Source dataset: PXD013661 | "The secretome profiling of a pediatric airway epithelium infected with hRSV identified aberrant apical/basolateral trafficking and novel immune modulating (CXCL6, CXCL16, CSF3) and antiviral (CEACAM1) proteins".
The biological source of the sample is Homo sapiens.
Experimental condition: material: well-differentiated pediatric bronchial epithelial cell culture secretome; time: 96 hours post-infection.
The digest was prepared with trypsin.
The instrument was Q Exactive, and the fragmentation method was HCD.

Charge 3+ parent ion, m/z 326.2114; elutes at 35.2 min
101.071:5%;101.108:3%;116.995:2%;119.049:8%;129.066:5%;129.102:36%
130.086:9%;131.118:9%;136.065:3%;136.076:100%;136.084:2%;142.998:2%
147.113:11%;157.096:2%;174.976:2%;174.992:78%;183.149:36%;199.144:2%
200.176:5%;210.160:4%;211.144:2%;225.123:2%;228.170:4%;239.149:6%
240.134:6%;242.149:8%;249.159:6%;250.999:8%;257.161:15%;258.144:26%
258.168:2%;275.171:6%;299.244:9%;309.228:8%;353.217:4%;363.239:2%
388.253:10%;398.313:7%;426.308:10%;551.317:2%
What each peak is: {"136.076": "immonium Y", "129.102": "y1-18", "258.144": "y2-17", "257.161": "y2-18", "147.113": "y1", "388.253": "y3", "426.308": "b4", "130.086": "y1-17", "299.244": "a3", "242.149": "internal-LQ", "309.228": "b3-18", "398.313": "a4", "275.171": "y2", "200.176": "a2", "101.071": "immonium Q", "210.160": "b2-18", "228.170": "b2", "101.108": "a1", "211.144": "b2-17", "551.317": "y4", "199.144": "internal-VV"}
First choice: KVVVYLQK (99%)
PTMs: none; Precursor error: +0.7 ppm; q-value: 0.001; Source protein: Dipeptidyl peptidase 1 (CTSC, P53634); Species: Homo sapiens; Order not fixed by the main ion series: K1-V2